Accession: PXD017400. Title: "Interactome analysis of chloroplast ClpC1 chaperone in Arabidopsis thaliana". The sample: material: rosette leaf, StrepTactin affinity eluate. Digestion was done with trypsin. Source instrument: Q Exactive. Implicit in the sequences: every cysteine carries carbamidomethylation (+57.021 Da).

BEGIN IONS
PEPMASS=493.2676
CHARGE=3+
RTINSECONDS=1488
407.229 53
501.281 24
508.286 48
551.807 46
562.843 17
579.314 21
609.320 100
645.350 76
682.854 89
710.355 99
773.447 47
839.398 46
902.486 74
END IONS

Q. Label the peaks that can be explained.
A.
m/z 508.29: y4
m/z 645.35: y5
m/z 773.45: y6
m/z 902.49: y7
m/z 501.28: y8(2+)
m/z 551.81: y9(2+)
m/z 609.32: y10(2+)
m/z 682.85: y11(2+)

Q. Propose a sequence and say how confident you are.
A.
  LFDTVEKHYGIR	99%